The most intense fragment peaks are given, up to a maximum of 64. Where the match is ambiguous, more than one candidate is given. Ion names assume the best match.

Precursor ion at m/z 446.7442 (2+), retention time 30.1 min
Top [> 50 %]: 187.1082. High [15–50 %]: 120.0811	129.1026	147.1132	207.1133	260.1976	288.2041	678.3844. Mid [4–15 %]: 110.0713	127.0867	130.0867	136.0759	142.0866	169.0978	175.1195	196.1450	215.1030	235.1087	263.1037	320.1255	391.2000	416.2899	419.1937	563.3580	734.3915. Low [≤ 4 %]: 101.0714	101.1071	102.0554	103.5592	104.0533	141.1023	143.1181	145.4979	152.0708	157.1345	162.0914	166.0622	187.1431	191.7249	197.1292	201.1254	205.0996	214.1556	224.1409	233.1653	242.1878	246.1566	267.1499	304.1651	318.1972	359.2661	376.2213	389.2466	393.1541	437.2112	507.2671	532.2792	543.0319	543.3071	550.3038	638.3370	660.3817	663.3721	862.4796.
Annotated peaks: 101.1071 is K immonium | 120.0811 is F immonium | 129.1026 is y(1)-H2O | 130.0867 is y(1)-NH3 | 147.1132 is y(1) | 187.1082 is a(2) | 205.0996 is int FG | 215.1030 is b(2) | 235.1087 is int DF-CO | 242.1878 is y(2)-H2O | 260.1976 is y(2) | 263.1037 is int DF | 304.1651 is int FGV | 320.1255 is int DFG | 359.2661 is y(3) | 416.2899 is y(4) | 419.1937 is int VDFG | 563.3580 is y(5) | 678.3844 is y(6)
Matches: {"DVDFGVLK": 0.99}
Monoisotopic mass: 891.4702 Da; Mass error: +4.1 ppm; Precursor neutral mass: 891.474 Da

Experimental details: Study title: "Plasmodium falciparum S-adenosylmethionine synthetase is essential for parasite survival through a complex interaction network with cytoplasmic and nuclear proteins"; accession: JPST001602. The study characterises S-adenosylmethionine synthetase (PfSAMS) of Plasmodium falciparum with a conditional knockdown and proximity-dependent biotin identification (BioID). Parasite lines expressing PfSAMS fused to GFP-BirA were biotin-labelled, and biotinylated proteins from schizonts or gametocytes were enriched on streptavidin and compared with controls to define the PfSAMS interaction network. Sample conditions: organism: Plasmodium falciparum; strain: NF54; extract: streptavidin pull-down of biotinylated proteins; method: nanoLC-MS/MS Orbitrap Exploris 480 DDA positive mode. Cleavage enzyme: trypsin. Precursor fragmentation: HCD.